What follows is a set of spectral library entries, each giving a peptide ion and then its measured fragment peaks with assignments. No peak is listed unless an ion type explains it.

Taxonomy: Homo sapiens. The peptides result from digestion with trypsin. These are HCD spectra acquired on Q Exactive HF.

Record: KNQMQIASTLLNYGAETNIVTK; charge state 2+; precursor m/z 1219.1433
1807.9829 ... 32 <y17>
1694.8960 ... 85 <y16>
1623.8610 ... 63 <y15>
1536.8248 ... 40 <y14>
1505.7639 ... 23 <b13>
1435.7592 ... 30 <y13>
1342.6948 ... 29 <b12>
1322.6953 ... 45 <y12>
1228.6671 ... 56 <b11>
1210.6268 ... 100 <prec-NH3^2+>
1209.6080 ... 75 <y11>
1115.5898 ... 50 <b10>
1098.5568 ... 21 <b10-NH3>
1097.5725 ... 33 <b10-H2O>
1046.0377 ... 33 <b19^2+>
1002.4988 ... 21 <b9>
980.9840 ... 17 <b18-NH3^2+>
932.5020 ... 83 <y9>
901.4563 ... 33 <b8>
814.4301 ... 62 <b7>
804.4477 ... 32 <y7>
743.3878 ... 86 <b6>
726.3596 ... 33 <b6-NH3>
675.4075 ... 47 <y6>
630.3009 ... 45 <b5>
613.2709 ... 17 <b5-NH3>
574.3539 ... 29 <y5>
460.3109 ... 22 <y4>
374.1510 ... 17 <int. NQM>
371.2029 ... 21 <b3>
347.2288 ... 60 <y3>
248.1607 ... 51 <y2>
243.1446 ... 19 <b2>
243.1080 ... 17 <int. NQ>
147.1126 ... 23 <y1>
129.1023 ... 41 <y1-H2O>
Confidence: 99%

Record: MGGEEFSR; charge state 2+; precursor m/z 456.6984
781.3470 ... 100 <y7>
764.3265 ... 3 <y7-NH3>
763.3392 ... 4 <y7-H2O>
724.3265 ... 26 <y6>
706.3168 ... 1 <y6-H2O>
667.3057 ... 4 <y5>
649.2946 ... 1 <y5-H2O>
538.2619 ... 20 <y4>
520.2491 ... 3 <y4-H2O>
448.1877 ... 1 <prec-NH3^2+>
409.2193 ... 13 <y3>
392.1908 ... 2 <y3-NH3>
373.1367 ... 2 <int. GGEE>
316.1141 ... 2 <int. GEE>
262.1505 ... 6 <y2>
246.0905 ... 6 <b3>
245.1242 ... 3 <y2-NH3>
244.0934 ... 4 <int. GGE>
189.0694 ... 15 <b2>
187.0708 ... 3 <int. GE>
175.1188 ... 12 <y1>
161.0741 ... 8 <a2>
159.0763 ... 3 <int. GE-CO>
158.0928 ... 2 <y1-NH3>
120.0810 ... 5 <immonium F>
115.0504 ... 3 <int. GG>
112.0873 ... 2 <immonium R-NH3>
104.0532 ... 71 <immonium M>
102.0553 ... 4 <immonium E>
Confidence: 99%